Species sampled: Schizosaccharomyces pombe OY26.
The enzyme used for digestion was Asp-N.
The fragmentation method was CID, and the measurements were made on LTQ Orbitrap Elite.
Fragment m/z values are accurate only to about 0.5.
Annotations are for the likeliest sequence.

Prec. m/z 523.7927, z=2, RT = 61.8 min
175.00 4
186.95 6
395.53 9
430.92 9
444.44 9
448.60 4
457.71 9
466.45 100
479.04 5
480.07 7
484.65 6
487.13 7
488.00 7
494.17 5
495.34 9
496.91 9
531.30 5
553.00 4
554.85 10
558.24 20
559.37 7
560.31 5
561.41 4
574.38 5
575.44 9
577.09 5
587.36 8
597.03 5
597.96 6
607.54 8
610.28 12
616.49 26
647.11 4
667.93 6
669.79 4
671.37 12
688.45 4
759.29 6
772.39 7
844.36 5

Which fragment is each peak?
* 175.00 = y(1) +R
* 444.44 = y(3) +RI
* 575.44 = y(4) +M
* 688.45 = y(5) +L
* 395.53 = y(6)(2+) +T
* 430.92 = y(7)(2+) +A
* 466.45 = y(8)(2+) +A
* 186.95 = b(2) +DA
* 759.29 = b(7)
* 558.24 = y(4)-NH3
* 671.37 = y(5)-NH3
* 772.39 = y(6)-NH3
* 559.37 = y(4)-NH3 isotope

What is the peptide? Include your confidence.
DAATLMRIR, firm

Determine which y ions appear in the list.
y1, y3, y4, y5, y6, y7 and y8.

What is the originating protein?
DNA-directed RNA polymerase I subunit rpa1 (rpa1, P15398), residues 174 to 182.

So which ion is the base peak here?
mz=466.45; ion=y(8)(2+); description=the last 8 residues (AATLMRIR), charge 2+